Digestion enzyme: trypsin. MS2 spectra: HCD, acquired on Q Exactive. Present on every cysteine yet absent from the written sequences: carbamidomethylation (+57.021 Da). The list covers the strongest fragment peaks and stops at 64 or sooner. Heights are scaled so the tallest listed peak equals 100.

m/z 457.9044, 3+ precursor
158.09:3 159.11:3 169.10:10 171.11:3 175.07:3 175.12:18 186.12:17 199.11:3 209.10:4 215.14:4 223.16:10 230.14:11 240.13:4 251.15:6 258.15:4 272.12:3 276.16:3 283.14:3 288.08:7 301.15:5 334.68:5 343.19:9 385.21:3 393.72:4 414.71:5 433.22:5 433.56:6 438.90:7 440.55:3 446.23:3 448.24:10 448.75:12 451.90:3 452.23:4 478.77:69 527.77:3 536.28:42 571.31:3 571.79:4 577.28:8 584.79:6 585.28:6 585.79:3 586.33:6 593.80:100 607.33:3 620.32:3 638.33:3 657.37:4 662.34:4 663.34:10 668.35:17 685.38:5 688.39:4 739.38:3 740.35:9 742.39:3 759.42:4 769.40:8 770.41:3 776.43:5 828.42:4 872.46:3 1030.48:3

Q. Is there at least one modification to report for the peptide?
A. No modifications to list.

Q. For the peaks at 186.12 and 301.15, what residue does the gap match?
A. The two peaks differ by 115.03; this matches aspartate (D), residue mass 115.03.

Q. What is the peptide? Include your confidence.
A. GKDDGLTPEQRR [0.99]

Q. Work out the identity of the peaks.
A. 175.12 is y1+ | 230.14 is y3++ | 685.38 is y5+ | 343.19 is y5++ | 478.77 is y8++ | 536.28 is y9++ | 593.80 is y10++ | 438.90 is y11+++ | 186.12 is b2+ | 301.15 is b3+ | 158.09 is y1-NH3+ | 668.35 is y5-NH3+ | 334.68 is y5-NH3++ | 769.40 is y6-NH3+ | 385.21 is y6-NH3++ | 527.77 is y9-NH3++ | 584.79 is y10-H2O++ | 585.28 is y10-NH3++ | 169.10 is b2-NH3+ | 283.14 is b3-H2O+ | 451.90 is precursor-H2O+++ | 452.23 is precursor-NH3+++ | 171.11 is int GL | 199.11 is int TP | 215.14 is int LT | 288.08 is int DDG